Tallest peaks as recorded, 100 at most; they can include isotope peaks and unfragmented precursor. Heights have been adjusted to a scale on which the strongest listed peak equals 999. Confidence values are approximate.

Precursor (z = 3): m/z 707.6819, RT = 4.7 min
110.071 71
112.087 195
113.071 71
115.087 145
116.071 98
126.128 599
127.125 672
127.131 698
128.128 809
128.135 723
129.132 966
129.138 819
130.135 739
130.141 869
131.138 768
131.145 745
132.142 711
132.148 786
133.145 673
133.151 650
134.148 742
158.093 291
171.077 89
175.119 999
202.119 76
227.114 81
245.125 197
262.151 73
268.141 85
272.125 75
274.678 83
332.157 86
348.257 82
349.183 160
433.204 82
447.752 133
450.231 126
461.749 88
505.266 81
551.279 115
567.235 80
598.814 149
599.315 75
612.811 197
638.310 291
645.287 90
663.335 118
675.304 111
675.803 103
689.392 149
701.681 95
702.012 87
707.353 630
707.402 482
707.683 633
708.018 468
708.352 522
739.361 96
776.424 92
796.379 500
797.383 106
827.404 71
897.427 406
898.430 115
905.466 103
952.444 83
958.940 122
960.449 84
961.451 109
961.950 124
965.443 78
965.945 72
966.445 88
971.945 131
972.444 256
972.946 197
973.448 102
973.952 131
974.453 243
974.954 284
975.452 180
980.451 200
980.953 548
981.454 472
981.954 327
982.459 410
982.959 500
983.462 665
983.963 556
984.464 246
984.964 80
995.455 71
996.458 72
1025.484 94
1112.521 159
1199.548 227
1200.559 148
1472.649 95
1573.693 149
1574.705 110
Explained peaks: 112.087 [immonium R-NH3], 126.128 [reporter ion], 127.125 [reporter ion], 127.131 [reporter ion], 128.128 [reporter ion], 128.135 [reporter ion], 129.132 [reporter ion], 129.138 [reporter ion], 130.135 [reporter ion], 130.141 [reporter ion], 131.138 [reporter ion], 131.145 [reporter ion], 132.142 [reporter ion], 132.148 [reporter ion], 133.145 [reporter ion], 133.151 [reporter ion], 134.148 [reporter ion], 158.093 [y1-NH3+], 175.119 [y1+], 245.125 [y2-NH3+], 262.151 [y2+], 274.678 [b2++], 332.157 [y3-NH3+], 349.183 [y3+], 433.204 [y4-NH3+], 450.231 [y4+], 461.749 [b6++], 505.266 [b7++], 551.279 [y5+], 612.811 [b9++], 638.310 [y6+], 663.335 [b10++], 689.392 [b4-NH3+], 701.681 [prec-H2O+++], 702.012 [prec-H2O+++ M+1], 707.683 [prec+++], 708.018 [prec+++ M+1], 708.352 [prec+++ M+2], 739.361 [y7+], 776.424 [b5-NH3+], 796.379 [y8+], 797.383 [y8+ M+1], 827.404 [b14-H2O++], 897.427 [y9+], 898.430 [y9+ M+1], 905.466 [b6-NH3+], 965.443 [b17-NH3++], 965.945 [b17-NH3++ M+1], 966.445 [b17-NH3++ M+2], 1025.484 [y10+], 1112.521 [y11+], 1199.548 [y12+], 1200.559 [y12+ M+1], 1472.649 [y15+], 1573.693 [y16+], 1574.705 [y16+ M+1]
Peptide: (tmtpro)-SRTGSESSQTGTSTTSSR [99%]
Molecular formula: C75[13C]7H142N26[15N]2O37 | Precursor error: -1.3 ppm | Matched intensity: 69% | Backbone bonds with an ion: 14 of 17 | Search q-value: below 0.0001 | Organism: Homo sapiens | Neutral mass: 2120.024 Da

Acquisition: Sample organism: Homo sapiens. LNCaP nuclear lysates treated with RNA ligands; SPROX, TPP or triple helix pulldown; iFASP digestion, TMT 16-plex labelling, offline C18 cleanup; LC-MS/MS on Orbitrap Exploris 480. Cleavage enzyme: trypsin. Which instrument and fragmentation? Orbitrap Exploris 480 and HCD.